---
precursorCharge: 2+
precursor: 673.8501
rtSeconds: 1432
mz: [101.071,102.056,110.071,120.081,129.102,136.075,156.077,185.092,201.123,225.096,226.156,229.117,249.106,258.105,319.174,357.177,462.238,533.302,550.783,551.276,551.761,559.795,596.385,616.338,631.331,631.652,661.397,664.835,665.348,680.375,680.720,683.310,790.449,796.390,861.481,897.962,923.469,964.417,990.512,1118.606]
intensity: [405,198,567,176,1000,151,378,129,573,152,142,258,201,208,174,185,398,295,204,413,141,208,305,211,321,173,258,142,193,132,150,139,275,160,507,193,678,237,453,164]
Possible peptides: {"DLQEAEKTIGRS": "firm, 99%"}
Chemical formula: C55H95N17O22
Calculated mass: 1345.6838 Da
Mass error: +1.4 ppm
Intensity explained: 45%
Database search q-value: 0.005
Protein match: Protein phosphatase 1 regulatory subunit 12A (PPP1R12A, O14974)
Residues the ladder does not order: T8-I9, G10-S12
Fragment annotation:
101.071	immonium Q
102.056	immonium E
201.123	a2
229.117	b2
319.174	y3
357.177	b3
533.302	y5
550.783	y10-H2O^2
551.276	y10-NH3^2
559.795	y10^2
616.338	y11^2
661.397	y6
664.835	precursor-H2O^2
665.348	precursor-NH3^2
790.449	y7
796.390	b7-H2O
861.481	y8
990.512	y9

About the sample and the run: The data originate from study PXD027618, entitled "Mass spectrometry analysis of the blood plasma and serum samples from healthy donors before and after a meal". The sample analysed here came from Homo sapiens. Sample details: material: blood serum; clinical group: healthy; extract: endogenous peptides (below 10 kDa ultrafiltrate, C18 desalted). Data were acquired on peptides that had not been treated with a protease. Mass spectrometer used: Q Exactive HF.